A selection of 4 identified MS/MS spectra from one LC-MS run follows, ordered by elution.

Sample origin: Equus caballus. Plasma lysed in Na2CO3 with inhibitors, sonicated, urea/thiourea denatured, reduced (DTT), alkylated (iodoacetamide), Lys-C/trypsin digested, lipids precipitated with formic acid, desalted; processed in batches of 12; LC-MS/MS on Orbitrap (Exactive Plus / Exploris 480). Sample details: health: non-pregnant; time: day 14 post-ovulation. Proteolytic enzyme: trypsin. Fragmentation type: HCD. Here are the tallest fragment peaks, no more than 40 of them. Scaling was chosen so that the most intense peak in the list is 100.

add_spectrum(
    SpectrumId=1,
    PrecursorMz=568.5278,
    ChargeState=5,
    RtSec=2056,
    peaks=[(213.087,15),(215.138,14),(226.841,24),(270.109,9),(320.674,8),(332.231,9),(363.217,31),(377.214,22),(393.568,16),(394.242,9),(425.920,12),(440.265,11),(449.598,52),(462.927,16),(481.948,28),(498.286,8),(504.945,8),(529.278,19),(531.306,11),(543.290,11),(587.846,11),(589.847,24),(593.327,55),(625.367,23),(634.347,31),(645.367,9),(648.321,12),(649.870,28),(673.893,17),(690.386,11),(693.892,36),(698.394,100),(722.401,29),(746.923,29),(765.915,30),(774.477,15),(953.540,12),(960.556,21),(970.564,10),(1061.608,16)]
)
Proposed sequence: KREEPLSLKPAPPPISGPGYRPRPAK (strong)
Cleavages seen: 10 of 25
Species: Equus caballus
Peaks accounted for:
  320.674 b5++
  377.214 b6++
  393.568 b10+++
  394.242 internal-KPAP
  449.598 b12+++
  481.948 b13+++
  498.286 y14+++
  543.290 b4
  589.847 b10++
  593.327 y11++
  625.367 b11++
  649.870 y12++
  673.893 b12++
  698.394 y13++
  746.923 y14++
  953.540 b8

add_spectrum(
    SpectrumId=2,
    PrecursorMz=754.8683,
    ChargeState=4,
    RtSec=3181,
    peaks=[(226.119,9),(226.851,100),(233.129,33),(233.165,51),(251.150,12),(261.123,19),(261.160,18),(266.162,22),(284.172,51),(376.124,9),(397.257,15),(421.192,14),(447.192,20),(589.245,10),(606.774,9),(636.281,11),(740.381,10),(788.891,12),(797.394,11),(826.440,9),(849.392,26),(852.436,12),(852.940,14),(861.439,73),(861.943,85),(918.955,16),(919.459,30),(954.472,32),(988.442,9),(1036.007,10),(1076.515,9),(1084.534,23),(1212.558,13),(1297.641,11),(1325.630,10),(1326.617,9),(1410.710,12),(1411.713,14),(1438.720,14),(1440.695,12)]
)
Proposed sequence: FLC[Carbamidomethyl]TGGVNPYADPNTC[Carbamidomethyl]RGDSGGPLIIHK (strong)
Cleavages seen: 10 of 27
Peaks accounted for:
  233.129 internal-PY-CO
  233.165 a2
  251.150 internal-IH
  261.123 internal-PY
  261.160 b2
  266.162 y2-H2O
  284.172 y2
  397.257 y3
  421.192 b3
  636.281 b6
  849.392 b8
  852.436 y16-H2O++
  852.940 y16-H2O++ isotope
  861.439 y16++
  861.943 y16++ isotope
  918.955 y17++
  919.459 y17++ isotope
  954.472 y18++
  1036.007 y19++
  1084.534 y20++

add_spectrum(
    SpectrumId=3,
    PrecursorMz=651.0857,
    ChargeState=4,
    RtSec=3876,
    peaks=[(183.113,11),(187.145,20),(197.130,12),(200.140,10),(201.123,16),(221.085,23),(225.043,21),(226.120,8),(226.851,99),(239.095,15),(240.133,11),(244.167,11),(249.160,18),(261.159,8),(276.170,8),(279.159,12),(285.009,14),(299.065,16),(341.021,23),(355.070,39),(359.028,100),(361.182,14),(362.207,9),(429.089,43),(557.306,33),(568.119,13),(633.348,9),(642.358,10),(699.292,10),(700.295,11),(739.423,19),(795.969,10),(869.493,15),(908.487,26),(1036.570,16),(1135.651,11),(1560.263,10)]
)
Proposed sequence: ASSNEEVM[Oxidation]FLTIQVKGATQEFKK (strong)
Cleavages seen: 6 of 22
Species: Equus caballus
Peaks accounted for:
  699.292 b7-H2O
  739.423 y13++
  795.969 y14++
  869.493 y15++
  908.487 y8
  1036.570 y9
  1135.651 y10

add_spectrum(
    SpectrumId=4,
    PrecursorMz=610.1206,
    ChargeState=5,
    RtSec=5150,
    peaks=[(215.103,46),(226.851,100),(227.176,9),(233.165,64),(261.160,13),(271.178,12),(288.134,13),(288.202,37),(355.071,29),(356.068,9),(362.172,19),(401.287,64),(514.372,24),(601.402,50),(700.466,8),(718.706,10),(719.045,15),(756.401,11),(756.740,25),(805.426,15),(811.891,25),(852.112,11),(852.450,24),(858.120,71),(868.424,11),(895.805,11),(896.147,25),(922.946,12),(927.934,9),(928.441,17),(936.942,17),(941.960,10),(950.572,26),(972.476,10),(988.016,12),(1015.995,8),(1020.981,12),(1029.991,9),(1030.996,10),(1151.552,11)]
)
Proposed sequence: DVFLGTFLYEYSRRHPDYSVSLLLR (very strong)
Cleavages seen: 12 of 24
Species: Equus caballus
Peaks accounted for:
  215.103 b2
  227.176 internal-LL
  233.165 internal-FL-CO
  261.160 internal-FL
  271.178 y2-NH3
  288.202 y2
  362.172 b3
  401.287 y3
  514.372 y4
  601.402 y5
  700.466 y6
  718.706 y17+++
  719.045 y17+++ isotope
  756.401 y18+++
  756.740 y18+++ isotope
  805.426 y19+++
  858.120 y21+++
  895.805 y22+++
  896.147 y22+++ isotope
  950.572 y8